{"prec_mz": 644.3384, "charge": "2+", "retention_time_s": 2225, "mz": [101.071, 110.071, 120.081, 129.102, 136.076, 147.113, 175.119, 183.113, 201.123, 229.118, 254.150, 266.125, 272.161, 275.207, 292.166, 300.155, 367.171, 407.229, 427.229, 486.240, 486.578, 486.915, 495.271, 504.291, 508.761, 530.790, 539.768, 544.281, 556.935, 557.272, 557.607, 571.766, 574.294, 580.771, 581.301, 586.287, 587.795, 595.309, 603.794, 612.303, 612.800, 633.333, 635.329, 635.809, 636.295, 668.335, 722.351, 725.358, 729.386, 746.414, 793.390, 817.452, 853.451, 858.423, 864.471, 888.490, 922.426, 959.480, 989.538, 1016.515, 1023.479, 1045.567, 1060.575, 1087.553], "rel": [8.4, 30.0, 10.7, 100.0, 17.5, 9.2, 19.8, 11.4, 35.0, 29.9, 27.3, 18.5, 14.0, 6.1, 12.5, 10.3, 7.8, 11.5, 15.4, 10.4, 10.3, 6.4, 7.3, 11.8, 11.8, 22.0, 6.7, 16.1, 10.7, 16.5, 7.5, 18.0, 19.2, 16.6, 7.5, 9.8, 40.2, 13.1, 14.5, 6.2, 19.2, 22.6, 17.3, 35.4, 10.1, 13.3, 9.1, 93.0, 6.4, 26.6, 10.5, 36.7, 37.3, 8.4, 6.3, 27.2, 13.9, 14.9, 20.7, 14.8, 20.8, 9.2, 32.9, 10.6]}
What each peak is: 175.119 y1 +R, 581.301 y5, 668.335 y6 +S, 725.358 y7 +G, 853.451 y8 +K, 427.229 y8^2+, 1016.515 y9 +Y, 508.761 y9^2+, 1087.553 y10 +A, 544.281 y10^2+, 587.795 y11^2+ +S, 201.123 b2 +IS, 272.161 b3 +A, 183.113 b2-18, 254.150 b3-18, 635.329 parent-18^2+, 136.076 immonium Y
First choice: ISAYKGSATYAR
Confidence in the match: 99%
Other candidates: n/a
Modified residues: none
Error: +0.3 ppm
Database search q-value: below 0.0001
Order not fixed by the main ion series: A8-A11
Further peaks fit a co-eluting peptide: VEATAAIEGSGKR (2+), giving 229.118 b2, 300.155 b3, 504.291 y5, 633.333 y6, 746.414 y7, 817.452 y8, 888.490 y9, 989.538 y10, 1060.575 y11

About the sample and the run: Digestion of the proteins employed trypsin. Acquisition details: instrument Orbitrap Exploris 480, fragmentation HCD.